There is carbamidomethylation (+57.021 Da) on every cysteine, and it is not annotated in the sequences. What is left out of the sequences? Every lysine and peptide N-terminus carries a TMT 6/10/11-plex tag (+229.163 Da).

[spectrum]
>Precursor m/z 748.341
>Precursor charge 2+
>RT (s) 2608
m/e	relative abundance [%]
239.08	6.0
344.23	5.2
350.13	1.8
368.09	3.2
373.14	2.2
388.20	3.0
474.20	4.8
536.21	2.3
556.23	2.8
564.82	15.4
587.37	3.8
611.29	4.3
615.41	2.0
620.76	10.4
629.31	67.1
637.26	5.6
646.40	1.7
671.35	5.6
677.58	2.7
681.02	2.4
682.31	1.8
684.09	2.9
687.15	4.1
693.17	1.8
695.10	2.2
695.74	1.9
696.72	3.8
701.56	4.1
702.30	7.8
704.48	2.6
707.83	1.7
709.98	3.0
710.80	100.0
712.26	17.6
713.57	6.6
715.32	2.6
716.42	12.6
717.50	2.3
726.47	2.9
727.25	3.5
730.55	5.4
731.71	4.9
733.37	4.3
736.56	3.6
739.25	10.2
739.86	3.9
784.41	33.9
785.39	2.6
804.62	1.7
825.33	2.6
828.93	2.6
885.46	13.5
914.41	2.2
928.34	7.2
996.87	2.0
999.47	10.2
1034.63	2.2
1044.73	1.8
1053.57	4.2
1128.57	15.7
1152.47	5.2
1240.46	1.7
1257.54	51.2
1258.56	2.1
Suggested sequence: NPDDITNEEYG [almost certain]
Calculated mass: 1494.6677 Da
Explained intensity: 36%
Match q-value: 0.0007
Peptide ends: one end was not made by the enzyme
Peak assignments: 239.08 -> y(2), 368.09 -> y(3), 611.29 -> y(5), 712.26 -> y(6), 825.33 -> y(7), 1152.47 -> y(10), 344.23 -> b(1), 556.23 -> b(3), 671.35 -> b(4), 784.41 -> b(5), 885.46 -> b(6), 999.47 -> b(7), 1128.57 -> b(8), 1257.54 -> b(9), 350.13 -> y(3)-H2O, 739.25 -> precursor-H2O^2, 785.39 -> b(5) isotope, 1258.56 -> b(9) isotope

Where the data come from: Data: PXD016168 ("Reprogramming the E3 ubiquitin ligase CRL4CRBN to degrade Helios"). The sample under study is from Homo sapiens. Sample conditions: run type: fraction series; strain: Jurkat; material: cells; health: T-cell acute lymphoblastic leukemia cell line; time: 4 hours; tmt channels: vehicle (DMSO) x3, ALV1 1 µM, ALV2 1 µM; fraction: 6. Digestion enzyme: trypsin. Instrument and fragmentation method: Orbitrap Fusion Lumos, CID. Low-resolution MS/MS; allow 0.5 m/z on fragment masses.